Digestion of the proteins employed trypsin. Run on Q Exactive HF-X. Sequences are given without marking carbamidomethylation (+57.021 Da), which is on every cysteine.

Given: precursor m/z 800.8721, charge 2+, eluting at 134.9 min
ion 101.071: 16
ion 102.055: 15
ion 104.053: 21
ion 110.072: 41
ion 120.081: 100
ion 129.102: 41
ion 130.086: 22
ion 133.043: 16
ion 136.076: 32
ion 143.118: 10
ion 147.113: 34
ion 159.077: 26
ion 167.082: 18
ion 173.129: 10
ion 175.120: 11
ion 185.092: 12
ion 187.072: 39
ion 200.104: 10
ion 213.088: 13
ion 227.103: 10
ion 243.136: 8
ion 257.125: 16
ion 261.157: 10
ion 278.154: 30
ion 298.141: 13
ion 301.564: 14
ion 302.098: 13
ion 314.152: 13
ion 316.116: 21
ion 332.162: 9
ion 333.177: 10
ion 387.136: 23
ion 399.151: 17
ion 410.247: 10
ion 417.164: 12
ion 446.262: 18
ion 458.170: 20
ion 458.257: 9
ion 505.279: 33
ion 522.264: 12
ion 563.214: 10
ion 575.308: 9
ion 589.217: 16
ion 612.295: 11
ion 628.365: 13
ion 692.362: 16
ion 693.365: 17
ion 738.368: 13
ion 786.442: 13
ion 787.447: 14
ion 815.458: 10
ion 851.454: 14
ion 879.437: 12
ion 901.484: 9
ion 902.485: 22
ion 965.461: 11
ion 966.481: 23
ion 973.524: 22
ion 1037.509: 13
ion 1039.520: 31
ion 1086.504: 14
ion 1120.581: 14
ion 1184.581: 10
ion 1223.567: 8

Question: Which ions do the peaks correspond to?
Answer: 120.081 -> imm. F, 129.102 -> y1-H2O, 147.113 -> y1, 136.076 -> imm. Y, 1039.520 -> y9, 130.086 -> y1-NH3, 104.053 -> imm. M, 446.262 -> y4, 102.055 -> imm. E, 851.454 -> y7, 738.368 -> y6, 965.461 -> y8-NH3, 333.177 -> y3, 575.308 -> y5

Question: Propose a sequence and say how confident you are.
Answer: {"NGENFGMLYELADK": "confident"}

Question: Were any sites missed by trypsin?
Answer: No missed cleavages.

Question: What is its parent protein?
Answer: Electron transfer flavoprotein alpha/beta-subunit N-terminal domain-containing protein (DPMN_110418, A0A9D4KCJ6, Dreissena polymorpha), residues 240 to 253.

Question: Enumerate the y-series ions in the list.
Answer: y1, y3, y4, y5, y6, y7 and y9.